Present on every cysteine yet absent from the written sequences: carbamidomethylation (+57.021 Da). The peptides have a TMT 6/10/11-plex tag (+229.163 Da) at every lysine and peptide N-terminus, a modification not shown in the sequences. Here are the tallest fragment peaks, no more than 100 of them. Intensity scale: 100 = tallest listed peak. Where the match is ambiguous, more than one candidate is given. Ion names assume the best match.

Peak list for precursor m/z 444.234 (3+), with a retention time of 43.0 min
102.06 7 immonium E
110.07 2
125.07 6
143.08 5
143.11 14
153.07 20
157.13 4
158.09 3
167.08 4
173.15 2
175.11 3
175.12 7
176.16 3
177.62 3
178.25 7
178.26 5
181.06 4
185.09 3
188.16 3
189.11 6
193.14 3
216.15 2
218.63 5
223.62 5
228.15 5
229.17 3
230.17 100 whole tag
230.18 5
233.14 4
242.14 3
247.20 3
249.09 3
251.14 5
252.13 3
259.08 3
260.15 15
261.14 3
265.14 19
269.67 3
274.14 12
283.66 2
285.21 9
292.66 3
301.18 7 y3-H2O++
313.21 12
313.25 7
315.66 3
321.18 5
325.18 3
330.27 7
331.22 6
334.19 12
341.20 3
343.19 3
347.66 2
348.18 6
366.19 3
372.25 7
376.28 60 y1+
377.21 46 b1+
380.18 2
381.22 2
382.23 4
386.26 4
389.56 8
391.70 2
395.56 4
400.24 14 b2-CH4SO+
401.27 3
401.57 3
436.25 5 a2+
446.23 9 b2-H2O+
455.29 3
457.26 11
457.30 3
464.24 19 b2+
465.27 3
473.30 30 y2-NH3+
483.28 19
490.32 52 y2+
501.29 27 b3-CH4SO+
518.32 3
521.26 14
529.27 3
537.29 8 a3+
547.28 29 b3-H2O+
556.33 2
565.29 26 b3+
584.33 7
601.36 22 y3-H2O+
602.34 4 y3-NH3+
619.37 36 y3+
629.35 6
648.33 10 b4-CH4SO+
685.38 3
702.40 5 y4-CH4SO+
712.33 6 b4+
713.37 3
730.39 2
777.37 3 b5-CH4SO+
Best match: M[Oxidation]STM[Oxidation]ENK, probability 0.99
Modified residues: oxidation on M1 and oxidation on M4; Elemental formula: C48[13C]8H97N11[15N]2O19S2; Explained intensity: 56%; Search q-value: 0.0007; Stretches of unproven order: none

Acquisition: The analysed material came from Desulfitobacterium hafniense DCB-2. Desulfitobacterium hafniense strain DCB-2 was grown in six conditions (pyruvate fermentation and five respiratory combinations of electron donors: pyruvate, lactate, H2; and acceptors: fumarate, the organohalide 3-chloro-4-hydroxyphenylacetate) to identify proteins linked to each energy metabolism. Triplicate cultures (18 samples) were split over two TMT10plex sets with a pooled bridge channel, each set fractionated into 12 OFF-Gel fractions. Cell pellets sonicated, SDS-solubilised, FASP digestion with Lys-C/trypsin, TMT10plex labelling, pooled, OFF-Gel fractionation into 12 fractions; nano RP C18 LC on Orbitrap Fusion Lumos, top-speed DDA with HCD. Recorded for this sample: strain: DCB-2; material: cells; extract: OFF-Gel peptide fraction; fraction: 07. Digestion of the proteins employed trypsin. Setup: Orbitrap Fusion Lumos, HCD.